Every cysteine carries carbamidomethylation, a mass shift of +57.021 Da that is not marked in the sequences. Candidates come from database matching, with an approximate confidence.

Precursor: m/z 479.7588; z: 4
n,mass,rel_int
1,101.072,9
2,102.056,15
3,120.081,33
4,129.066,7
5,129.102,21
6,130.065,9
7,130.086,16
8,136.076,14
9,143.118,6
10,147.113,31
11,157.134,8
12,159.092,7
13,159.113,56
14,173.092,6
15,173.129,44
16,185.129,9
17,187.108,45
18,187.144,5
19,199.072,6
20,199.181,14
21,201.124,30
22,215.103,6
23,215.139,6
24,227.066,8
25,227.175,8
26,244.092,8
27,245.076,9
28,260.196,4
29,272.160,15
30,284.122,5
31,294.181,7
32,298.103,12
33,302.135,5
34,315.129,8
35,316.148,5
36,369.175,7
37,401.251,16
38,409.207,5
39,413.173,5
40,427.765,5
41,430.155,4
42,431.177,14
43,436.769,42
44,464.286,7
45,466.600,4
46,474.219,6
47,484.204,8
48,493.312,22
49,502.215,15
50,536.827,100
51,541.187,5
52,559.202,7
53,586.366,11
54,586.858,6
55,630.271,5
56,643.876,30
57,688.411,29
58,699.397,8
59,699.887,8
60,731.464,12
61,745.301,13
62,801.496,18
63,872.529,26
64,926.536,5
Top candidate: SVEDAQDVSLALTQRGVK
Estimated confidence: firm, 99%
Other contenders: -
Modified residues: none | Formula: C80H138N24O30 | Calculated monoisotopic mass: 1915.0011 Da | Precursor error: +2.6 ppm | Matched intensity: 79% | Bonds covered: 12 of 17 | From protein: Collagen alpha-3(VI) chain (COL6A3, P12111) | Residues: 1755-1772 | Protein's organism: Homo sapiens | Measured neutral mass: 1915.006 Da
Fragment matches:
m/z 147.113: y1
m/z 688.411: y6
m/z 801.496: y7
m/z 401.251: y7 2+
m/z 872.529: y8
m/z 436.769: y8 2+
m/z 493.312: y9 2+
m/z 536.827: y10 2+
m/z 586.366: y11 2+
m/z 643.876: y12 2+
m/z 187.108: b2
m/z 316.148: b3
m/z 431.177: b4
m/z 502.215: b5
m/z 630.271: b6
m/z 745.301: b7
m/z 129.102: y1-H2O
m/z 130.086: y1-NH3
m/z 427.765: y8-H2O 2+
m/z 699.397: y13-NH3 2+
m/z 484.204: b5-H2O
m/z 159.113: a2
m/z 474.219: a5
m/z 157.134: internal LA-CO
m/z 173.129: internal SL-CO
m/z 185.129: internal LA
m/z 187.144: internal LT-CO
m/z 201.124: internal SL
m/z 215.103: internal DV
m/z 215.139: internal LT
m/z 227.066: internal ED-H2O
m/z 244.092: internal QD
m/z 245.076: internal ED
m/z 272.160: internal SLA
m/z 284.122: internal DVS-H2O
m/z 302.135: internal DVS
m/z 315.129: internal DAQ
m/z 430.155: internal DAQD
m/z 101.072: Q immonium
m/z 102.056: E immonium

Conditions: Sample from Homo sapiens. Sample details: material: colorectal tissue, microdissected cells (FFPE); clinical group: cancer. Proteolysis: trypsin. The data were collected using HCD fragmentation.